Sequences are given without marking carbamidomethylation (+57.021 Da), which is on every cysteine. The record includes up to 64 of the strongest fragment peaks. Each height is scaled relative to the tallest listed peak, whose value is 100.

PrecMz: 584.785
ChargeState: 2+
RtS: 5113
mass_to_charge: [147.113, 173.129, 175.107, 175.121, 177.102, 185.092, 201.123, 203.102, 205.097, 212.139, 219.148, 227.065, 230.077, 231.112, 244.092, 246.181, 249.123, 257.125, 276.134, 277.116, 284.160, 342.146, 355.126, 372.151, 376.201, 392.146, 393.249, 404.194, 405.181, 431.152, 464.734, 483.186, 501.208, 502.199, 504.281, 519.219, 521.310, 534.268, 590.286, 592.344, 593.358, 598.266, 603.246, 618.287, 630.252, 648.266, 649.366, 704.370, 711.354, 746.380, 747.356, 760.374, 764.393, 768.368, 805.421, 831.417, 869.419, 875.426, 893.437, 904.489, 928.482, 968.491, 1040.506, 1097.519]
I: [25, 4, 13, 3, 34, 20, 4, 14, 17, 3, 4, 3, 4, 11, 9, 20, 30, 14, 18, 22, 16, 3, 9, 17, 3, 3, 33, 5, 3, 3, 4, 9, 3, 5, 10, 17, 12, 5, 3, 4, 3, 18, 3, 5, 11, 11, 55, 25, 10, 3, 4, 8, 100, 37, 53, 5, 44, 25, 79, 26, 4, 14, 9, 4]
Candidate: AGFEN[Deamidated]GAQFVK
Posterior probability: 99%
Elemental formula: C53H77N13O17
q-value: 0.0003
Species: Bdellovibrio bacteriovorus
Residues the ladder does not order: none
Peak assignments: 147.113 (y1), 246.181 (y2), 393.249 (y3), 521.310 (y4), 592.344 (y5), 649.366 (y6), 764.393 (y7), 893.437 (y8), 1040.506 (y9), 1097.519 (y10), 276.134 (b3), 405.181 (b4), 648.266 (b7), 504.281 (y4-17), 875.426 (y8-18), 502.199 (b5-18), 630.252 (b7-18), 177.102 (internal-GF-28), 205.097 (internal-GF), 244.092 (internal-N[Deamidated]GA), 249.123 (internal-FE-28), 257.125 (internal-GAQ), 277.116 (internal-FE), 372.151 (internal-N[Deamidated]GAQ), 392.146 (internal-FEN[Deamidated]), 404.194 (internal-GAQF)

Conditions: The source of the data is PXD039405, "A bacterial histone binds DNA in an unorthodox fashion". The sample: organism: Bdellovibrio bacteriovorus; material: cells; extract: whole cell extract; method: Q Exactive, HCD, 120 min gradient. For digestion, trypsin was used. The experiment used HCD for fragmentation.